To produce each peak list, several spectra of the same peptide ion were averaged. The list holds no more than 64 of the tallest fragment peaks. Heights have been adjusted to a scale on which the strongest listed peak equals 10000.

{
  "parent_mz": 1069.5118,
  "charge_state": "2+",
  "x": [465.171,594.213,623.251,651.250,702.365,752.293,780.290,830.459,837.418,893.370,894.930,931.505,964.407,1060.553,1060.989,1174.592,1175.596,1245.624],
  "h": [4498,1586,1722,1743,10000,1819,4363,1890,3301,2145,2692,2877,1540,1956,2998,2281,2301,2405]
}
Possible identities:
- YWDWELANETKPIWMR | very strong, 99%
Theoretical neutral mass: 2137.0091 Da | Explained intensity: 97% | Order not fixed by the main ion series: Y1-W2, P12-R16
Labelled peaks:
| m/z | ion |
|---|---|
| 702.365 | y5 |
| 830.459 | y6 +K |
| 931.505 | y7 +T |
| 1060.553 | y8 +E |
| 1174.592 | y9 +N |
| 1245.624 | y10 +A |
| 837.418 | y13²⁺ +WEL |
| 894.930 | y14²⁺ +D |
| 465.171 | b3 +YWD |
| 651.250 | b4 +W |
| 780.290 | b5 +E |
| 893.370 | b6 +L |
| 964.407 | b7 +A |
| 623.251 | a4 |
| 752.293 | a5 |
| 1060.989 | p-NH3²⁺ |
| 1175.596 | y9 M+1 |

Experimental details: Species: Zea mays. Fragmentation was carried out by CID.